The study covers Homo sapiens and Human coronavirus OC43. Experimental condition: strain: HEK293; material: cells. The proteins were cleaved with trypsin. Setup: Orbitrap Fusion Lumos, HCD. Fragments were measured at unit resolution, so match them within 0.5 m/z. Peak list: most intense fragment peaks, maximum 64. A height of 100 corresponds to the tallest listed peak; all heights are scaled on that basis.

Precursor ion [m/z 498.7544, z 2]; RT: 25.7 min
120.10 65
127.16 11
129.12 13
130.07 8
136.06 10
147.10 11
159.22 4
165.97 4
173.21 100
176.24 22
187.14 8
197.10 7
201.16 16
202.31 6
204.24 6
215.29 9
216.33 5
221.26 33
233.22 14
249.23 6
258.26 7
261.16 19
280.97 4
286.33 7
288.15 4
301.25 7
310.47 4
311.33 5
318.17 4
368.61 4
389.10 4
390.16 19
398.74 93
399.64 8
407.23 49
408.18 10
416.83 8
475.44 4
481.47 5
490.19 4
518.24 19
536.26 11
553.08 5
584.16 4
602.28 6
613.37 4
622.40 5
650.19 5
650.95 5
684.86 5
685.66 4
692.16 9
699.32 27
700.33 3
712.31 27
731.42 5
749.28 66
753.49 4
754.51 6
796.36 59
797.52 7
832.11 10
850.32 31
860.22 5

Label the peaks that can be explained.
147.10 y1 +K
407.23 y3 +PY
536.26 y4 +E
699.32 y5 +Y
796.36 y6 +P
398.74 y6++
201.16 b2 +SL
850.32 b7
129.12 y1-H2O
390.16 y3-NH3
518.24 y4-H2O
173.21 a2
136.06 imm Y
408.18 y3 13C
700.33 y5 13C
797.52 y6 13C

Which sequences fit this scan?
SLPYEPYK [secure, 99%]

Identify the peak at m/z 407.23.
m/z 407.23 represents y3, namely the last 3 residues (PYK), charge 1+.

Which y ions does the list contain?
y1, y3, y4, y5 and y6.